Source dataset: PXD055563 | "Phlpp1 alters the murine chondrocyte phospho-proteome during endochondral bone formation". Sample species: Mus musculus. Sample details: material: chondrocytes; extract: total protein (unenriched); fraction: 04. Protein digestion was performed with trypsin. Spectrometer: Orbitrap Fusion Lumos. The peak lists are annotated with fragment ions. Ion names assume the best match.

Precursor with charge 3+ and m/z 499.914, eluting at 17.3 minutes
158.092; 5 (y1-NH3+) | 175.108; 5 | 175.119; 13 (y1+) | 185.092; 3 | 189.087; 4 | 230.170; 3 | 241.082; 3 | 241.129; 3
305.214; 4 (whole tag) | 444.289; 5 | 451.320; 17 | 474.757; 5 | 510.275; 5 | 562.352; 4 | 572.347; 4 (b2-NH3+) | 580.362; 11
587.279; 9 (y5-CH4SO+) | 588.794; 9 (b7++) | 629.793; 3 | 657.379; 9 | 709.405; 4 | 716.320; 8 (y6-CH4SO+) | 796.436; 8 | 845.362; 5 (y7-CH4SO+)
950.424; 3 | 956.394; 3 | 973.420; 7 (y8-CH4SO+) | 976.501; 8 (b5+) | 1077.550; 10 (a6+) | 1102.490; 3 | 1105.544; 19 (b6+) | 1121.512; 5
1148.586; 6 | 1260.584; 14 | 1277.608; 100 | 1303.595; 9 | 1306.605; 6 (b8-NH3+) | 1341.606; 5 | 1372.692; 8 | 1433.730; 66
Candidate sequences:
- (+304.21)-RQEEEEAM(+15.99)R 99%
PTMs: a TMTpro tag on the N-terminus and oxidation on M8
Explained intensity: 25%
Backbone bonds with an ion: 4 of 8
From protein: YTH domain-containing family protein 3 (Ythdf3, Q8BYK6)
Position in protein: 569-577
Measured neutral mass: 1496.720 Da